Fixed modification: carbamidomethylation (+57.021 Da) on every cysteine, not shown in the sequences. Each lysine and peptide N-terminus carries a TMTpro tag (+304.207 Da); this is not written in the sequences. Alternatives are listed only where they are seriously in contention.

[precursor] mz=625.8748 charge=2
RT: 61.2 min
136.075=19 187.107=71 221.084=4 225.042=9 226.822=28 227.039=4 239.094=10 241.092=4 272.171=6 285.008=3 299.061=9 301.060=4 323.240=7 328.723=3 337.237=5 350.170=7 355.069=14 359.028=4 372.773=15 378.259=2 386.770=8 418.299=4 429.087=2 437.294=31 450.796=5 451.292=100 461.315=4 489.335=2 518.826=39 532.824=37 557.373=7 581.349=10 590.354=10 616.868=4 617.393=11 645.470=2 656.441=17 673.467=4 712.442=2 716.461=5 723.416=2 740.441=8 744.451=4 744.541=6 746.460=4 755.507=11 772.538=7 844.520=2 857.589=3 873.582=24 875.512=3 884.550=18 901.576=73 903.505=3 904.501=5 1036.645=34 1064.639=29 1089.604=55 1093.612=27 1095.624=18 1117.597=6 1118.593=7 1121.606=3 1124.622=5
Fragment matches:
y2 187.107
y3 350.170
b1 461.315
b3 673.467
b4 772.538
b4²⁺ 386.770
b5 901.576
b5²⁺ 451.292
b6 1064.639
b6²⁺ 532.824
b7²⁺ 581.349
b2-NH3 557.373
b3-NH3 656.441
b4-NH3 755.507
b4-NH3²⁺ 378.259
b5-NH3 884.550
a3 645.470
a4 744.541
a5 873.582
a6 1036.645
parent-H2O²⁺ 616.868
imm Y 136.075
Sequence: RLVVEYPA
ID confidence: 0.99
Close rivals: none close
Mods: only the fixed ones
Calculated mass: 1249.7355 Da
Error: -0.4 ppm
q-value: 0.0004
Neutral mass: 1249.735 Da
Stretches of unproven order: L2-V3

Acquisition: The protease used was trypsin. Acquisition was done on Orbitrap Fusion Lumos.